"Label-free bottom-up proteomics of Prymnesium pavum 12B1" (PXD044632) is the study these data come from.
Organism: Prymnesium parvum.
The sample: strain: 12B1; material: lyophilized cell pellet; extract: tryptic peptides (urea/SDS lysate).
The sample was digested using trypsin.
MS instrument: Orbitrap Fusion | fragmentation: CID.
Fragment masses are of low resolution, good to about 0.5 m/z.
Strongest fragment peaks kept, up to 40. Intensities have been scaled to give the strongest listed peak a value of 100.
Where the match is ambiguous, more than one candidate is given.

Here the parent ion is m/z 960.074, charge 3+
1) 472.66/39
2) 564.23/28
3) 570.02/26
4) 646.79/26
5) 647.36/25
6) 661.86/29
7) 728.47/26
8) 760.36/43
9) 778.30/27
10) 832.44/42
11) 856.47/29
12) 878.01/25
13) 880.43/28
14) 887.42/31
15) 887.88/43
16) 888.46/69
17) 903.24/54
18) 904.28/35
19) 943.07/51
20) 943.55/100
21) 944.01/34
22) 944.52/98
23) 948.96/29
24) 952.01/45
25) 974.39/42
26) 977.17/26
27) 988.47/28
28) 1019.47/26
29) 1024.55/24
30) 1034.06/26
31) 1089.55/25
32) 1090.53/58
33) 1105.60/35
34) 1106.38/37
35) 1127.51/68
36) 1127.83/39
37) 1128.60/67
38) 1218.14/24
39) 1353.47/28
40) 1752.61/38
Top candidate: AVADAAAMMAAMGDDDDEP[+15.9949]APSAAELEAR
Conf.: 0.60
Also possible: AVADAAAMMAAM[+15.9949]GDDDDEPAPSAAELEAR 0.30
Positional isomers that this scan does not fully resolve.
Protein: Uncharacterized protein (AB1Y20_013909, A0AB34IEI7) | Measured neutral mass: 2877.200 Da
Marked peaks (top candidate):
564.23 → y11^2
832.44 → b9
887.42 → y17^2
903.24 → b10
904.28 → b10 iso1
943.55 → y9
974.39 → b11
988.47 → y19^2
1089.55 → y21^2
1105.60 → b12
1127.51 → y11